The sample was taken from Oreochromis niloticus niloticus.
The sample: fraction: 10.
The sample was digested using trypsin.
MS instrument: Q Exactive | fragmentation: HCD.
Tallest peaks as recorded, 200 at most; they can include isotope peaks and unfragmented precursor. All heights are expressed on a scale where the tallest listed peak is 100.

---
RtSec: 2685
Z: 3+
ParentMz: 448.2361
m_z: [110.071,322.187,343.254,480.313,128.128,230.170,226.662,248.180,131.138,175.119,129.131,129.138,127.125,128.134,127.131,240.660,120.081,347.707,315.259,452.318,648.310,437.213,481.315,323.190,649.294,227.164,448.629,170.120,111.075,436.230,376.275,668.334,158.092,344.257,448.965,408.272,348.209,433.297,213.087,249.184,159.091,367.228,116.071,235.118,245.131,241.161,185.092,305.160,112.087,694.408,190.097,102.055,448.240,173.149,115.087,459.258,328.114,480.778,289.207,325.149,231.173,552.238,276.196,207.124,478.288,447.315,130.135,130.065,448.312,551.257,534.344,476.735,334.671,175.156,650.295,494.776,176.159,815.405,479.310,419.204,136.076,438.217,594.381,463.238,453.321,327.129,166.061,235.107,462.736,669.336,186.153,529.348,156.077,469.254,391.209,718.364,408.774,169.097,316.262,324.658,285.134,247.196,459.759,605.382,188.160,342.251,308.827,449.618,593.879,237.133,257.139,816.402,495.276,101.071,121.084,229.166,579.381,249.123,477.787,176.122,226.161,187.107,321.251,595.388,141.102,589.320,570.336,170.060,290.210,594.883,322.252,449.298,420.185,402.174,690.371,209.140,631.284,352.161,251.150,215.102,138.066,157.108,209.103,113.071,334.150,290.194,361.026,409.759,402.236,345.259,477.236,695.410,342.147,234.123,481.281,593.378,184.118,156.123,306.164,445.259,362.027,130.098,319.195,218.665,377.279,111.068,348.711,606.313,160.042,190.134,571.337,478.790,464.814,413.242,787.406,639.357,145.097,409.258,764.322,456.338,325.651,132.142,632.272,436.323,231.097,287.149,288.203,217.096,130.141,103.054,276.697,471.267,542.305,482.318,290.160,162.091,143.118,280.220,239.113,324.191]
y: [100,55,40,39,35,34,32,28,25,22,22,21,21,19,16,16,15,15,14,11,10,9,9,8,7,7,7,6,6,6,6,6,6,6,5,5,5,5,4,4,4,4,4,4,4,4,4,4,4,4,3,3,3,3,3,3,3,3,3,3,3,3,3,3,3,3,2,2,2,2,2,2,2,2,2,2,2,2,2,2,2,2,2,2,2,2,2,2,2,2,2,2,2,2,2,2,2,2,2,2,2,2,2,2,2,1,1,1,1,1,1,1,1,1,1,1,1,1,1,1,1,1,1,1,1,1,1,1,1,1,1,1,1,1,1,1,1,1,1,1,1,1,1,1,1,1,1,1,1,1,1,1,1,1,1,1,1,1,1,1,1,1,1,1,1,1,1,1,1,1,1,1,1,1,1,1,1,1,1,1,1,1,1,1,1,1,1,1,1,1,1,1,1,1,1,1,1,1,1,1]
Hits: {"(+229.16)-LHVDPDN(+0.98)FR": "99%"}
Chemical formula: C57[13C]4H92N15[15N]O18
Monoisotopic mass: 1341.6880 Da
Error: -1.1 ppm
Explained intensity: 67%
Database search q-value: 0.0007
Source protein: Hemoglobin subunit epsilon 1 (HBE1, A0A669B8U4)
Species: Oreochromis niloticus
Annotated peaks:
| m/z | ion |
|---|---|
| 110.071 | imm. H |
| 111.075 | imm. H isotope |
| 112.087 | imm. R-NH3 |
| 120.081 | imm. F |
| 121.084 | imm. F isotope |
| 127.125 | reporter ion |
| 127.131 | reporter ion |
| 128.128 | reporter ion |
| 128.134 | reporter ion |
| 129.131 | reporter ion |
| 129.138 | reporter ion |
| 130.135 | reporter ion |
| 130.141 | reporter ion |
| 131.138 | reporter ion |
| 132.142 | reporter ion isotope |
| 157.108 | y1-H2O |
| 158.092 | y1-NH3 |
| 175.119 | y1 |
| 176.122 | y1 isotope |
| 185.092 | internal DP-CO |
| 187.107 | internal VD-CO |
| 209.140 | internal HV-CO |
| 213.087 | internal DP |
| 215.102 | internal VD |
| 230.170 | intact tag |
| 231.173 | intact tag isotope |
| 237.133 | internal HV |
| 240.660 | b2 2+ |
| 241.161 | b2 2+ isotope |
| 290.194 | b3 2+ |
| 305.160 | y2-NH3 |
| 306.164 | y2-NH3 isotope |
| 315.259 | a1 |
| 316.262 | a1 isotope |
| 322.187 | y2 |
| 323.190 | y2 isotope |
| 324.191 | y2 2nd isotope |
| 325.149 | y5 2+ |
| 325.651 | y5 2+ isotope |
| 328.114 | internal DPD |
| 343.254 | b1 |
| 344.257 | b1 isotope |
| 345.259 | b1 2nd isotope |
| 347.707 | b4 2+ |
| 348.209 | b4 2+ isotope |
| 348.711 | b4 2+ 2nd isotope |
| 352.161 | internal HVD |
| 419.204 | y3-H2O |
| 420.185 | y3-NH3 |
| 437.213 | y3 |
| 438.217 | y3 isotope |
| 452.318 | a2 |
| 453.321 | a2 isotope |
| 480.313 | b2 |
| 481.315 | b2 isotope |
| 482.318 | b2 2nd isotope |
| 552.238 | y4 |
| 579.381 | b3 |
| 631.284 | y5-H2O |
| 632.272 | y5-NH3 |
| 649.294 | y5 |
| 650.295 | y5 isotope |
| 694.408 | b4 |
| 695.410 | b4 isotope |
| 764.322 | y6 |